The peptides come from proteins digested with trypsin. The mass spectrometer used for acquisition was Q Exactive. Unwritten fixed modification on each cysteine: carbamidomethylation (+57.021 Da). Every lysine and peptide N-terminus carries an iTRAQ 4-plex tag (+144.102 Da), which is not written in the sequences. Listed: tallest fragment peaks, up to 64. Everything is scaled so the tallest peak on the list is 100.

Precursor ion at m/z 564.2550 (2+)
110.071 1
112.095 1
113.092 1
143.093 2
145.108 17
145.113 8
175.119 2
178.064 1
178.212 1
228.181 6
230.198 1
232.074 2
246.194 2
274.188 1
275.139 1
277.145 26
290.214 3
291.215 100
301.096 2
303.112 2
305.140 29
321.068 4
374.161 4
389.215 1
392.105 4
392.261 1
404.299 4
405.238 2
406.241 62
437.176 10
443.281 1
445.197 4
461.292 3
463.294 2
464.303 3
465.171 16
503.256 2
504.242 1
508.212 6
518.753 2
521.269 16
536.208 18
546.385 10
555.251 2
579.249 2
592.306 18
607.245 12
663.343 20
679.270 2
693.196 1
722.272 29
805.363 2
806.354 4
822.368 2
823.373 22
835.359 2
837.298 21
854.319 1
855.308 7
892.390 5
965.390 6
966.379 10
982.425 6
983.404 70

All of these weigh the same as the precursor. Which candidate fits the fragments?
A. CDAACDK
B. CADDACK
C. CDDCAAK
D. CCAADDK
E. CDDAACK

The answer is CCAADDK, option D.

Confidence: 99%
Ions assigned: 291.215 (y(1)), 406.241 (y(2)), 521.269 (y(3)), 592.306 (y(4)), 663.343 (y(5)), 823.373 (y(6)), 305.140 (b(1)), 465.171 (b(2)), 536.208 (b(3)), 607.245 (b(4)), 722.272 (b(5)), 837.298 (b(6)), 274.188 (y(1)-NH3), 389.215 (y(2)-NH3), 503.256 (y(3)-H2O), 504.242 (y(3)-NH3), 805.363 (y(6)-H2O), 806.354 (y(6)-NH3), 277.145 (a(1)), 437.176 (a(2)), 508.212 (a(3)), 579.249 (a(4)), 555.251 (precursor-H2O(2+)), 232.074 (CA internal), 303.112 (CAA internal), 145.108 (whole tag)